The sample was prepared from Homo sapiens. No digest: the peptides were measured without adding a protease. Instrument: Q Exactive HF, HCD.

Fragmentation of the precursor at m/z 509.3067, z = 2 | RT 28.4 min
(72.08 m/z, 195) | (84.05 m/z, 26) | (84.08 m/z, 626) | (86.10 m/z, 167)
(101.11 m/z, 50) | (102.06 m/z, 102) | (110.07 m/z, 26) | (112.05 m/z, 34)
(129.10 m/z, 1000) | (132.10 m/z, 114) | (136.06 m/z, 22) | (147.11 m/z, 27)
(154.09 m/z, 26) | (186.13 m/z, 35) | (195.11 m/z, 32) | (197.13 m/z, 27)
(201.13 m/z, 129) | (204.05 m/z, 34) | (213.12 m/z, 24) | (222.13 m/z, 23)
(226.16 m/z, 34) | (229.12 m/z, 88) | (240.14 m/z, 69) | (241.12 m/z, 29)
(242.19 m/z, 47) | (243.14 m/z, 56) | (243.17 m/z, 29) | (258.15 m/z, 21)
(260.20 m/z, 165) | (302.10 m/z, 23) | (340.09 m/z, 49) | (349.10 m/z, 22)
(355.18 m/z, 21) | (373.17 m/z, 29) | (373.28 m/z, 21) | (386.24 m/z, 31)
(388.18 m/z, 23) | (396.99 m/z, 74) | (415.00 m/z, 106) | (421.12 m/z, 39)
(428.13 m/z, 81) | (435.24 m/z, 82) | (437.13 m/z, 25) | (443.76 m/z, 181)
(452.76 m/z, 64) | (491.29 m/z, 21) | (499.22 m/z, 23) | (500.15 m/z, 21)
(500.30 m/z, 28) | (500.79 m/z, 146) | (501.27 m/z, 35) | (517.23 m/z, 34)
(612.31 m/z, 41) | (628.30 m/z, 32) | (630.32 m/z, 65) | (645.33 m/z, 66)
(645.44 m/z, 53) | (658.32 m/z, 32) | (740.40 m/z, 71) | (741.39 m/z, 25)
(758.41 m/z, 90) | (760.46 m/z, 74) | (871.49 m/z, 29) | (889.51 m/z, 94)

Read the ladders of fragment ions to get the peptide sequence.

The precursor m/z of 509.3067 at charge 2+ translates to a neutral mass of 1016.599 Da.

In the y series, reading runs from the C-terminus and begins at water plus a proton (19.018):
y1 132.10: +113.08 = L/I
y2 260.20: +128.10 = K
y3 373.28: +113.08 = L/I
y(n) 645.44: +272.16 = residues not identified by this step
y(n) 760.46: +115.02 = D
y(n) 889.51: +129.05 = E
The whole peptide (MH+) lies 128.10 above the last y ion, matching K

Stepping through the b ions from the N-terminus, beginning from a proton (1.007):
b2 258.15: +257.14 = a gap that fits E + K, or R + T (order open)
b3 373.17: +115.02 = D
b5 517.23: +144.06 = a gap that fits G + S (order open)
b6 645.33: +128.10 = K
b7 758.41: +113.08 = L/I
Interval from the last b ion to the full peptide (MH+ less H2O): 241.19 = a gap that fits K + L/I (order open)

Reading, N- to C-terminus: KED<gap 144.06>KLKL (unresolved stretches are given as masses). I and L are not distinguished.

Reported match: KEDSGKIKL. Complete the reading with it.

144.06 Da is SG, whose residues add up to 144.053.
Total: 1016.587 Da calculated, 1016.599 Da from the precursor.

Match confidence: near certain, 99%
Fragment annotation: immonium E-H2O 84.05; immonium K-NH3 84.08; immonium L/I 86.10; a1 101.11; immonium E 102.06; y1 132.10; b2-H2O 240.14; b2-NH3 241.12; y2-H2O 242.19; y2-NH3 243.17; b2 258.15; y2 260.20; b3 373.17; y3 373.28; internal-SGKI 386.24; internal-DSGK 388.18; b8-NH3²⁺ 435.24; b8²⁺ 443.76; b5-H2O 499.22; precursor-H2O²⁺ 500.30; precursor-NH3²⁺ 500.79; b5 517.23; b6-NH3 628.30; b6 645.33; y6 645.44; b7-H2O 740.40; b7-H2O M+1 741.39; b7 758.41; y7 760.46; y8-H2O 871.49; y8 889.51